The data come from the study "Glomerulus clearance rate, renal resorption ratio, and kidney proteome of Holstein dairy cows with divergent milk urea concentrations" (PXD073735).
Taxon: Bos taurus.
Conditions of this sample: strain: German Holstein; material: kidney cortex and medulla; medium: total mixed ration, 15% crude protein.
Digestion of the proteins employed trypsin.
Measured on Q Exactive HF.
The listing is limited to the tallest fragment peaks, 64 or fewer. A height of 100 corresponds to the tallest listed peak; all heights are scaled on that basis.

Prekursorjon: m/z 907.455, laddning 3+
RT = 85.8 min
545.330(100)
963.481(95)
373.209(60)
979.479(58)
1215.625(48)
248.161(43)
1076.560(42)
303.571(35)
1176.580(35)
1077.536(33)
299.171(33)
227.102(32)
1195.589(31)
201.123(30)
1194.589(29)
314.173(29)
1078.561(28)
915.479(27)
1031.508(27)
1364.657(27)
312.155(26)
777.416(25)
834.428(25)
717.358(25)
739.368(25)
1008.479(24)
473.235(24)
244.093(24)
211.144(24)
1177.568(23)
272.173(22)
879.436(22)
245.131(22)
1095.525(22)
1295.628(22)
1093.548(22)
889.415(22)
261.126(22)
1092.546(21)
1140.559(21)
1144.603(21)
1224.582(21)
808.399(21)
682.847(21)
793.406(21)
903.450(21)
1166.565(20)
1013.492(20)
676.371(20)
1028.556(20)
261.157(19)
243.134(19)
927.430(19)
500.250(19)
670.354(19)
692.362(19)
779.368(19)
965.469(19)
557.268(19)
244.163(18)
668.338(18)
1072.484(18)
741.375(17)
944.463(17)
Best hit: GLQVVEHAC[Propionamide]SVTSLM[Oxidation]LGDTM[Oxidation]PSITK
Conf.: 0.90
Other candidates: none
Modifications: propionamide on C9, oxidation on M15 and oxidation on M20
Monoisotopic mass: 2719.3231 Da
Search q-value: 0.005
Protein: Methylmalonate-semialdehyde/malonate-semialdehyde dehydrogenase [acylating], mitochondrial (ALDH6A1, Q07536)
Location: 143-167
Organism: Bos taurus
Ions assigned: 248.161 y2; 299.171 b3; 373.209 b7-H2O^2; 545.330 y5; 682.847 b13-H2O^2; 692.362 y6; 739.368 b14-H2O^2; 793.406 y7; 965.469 y9; 979.479 y18^2; 1008.479 b9; 1078.561 y10; 1095.525 b10; 1176.580 b11-H2O; 1177.568 b11-NH3; 1194.589 b11; 1195.589 b11 iso1; 1295.628 b12; 1364.657 b13-H2O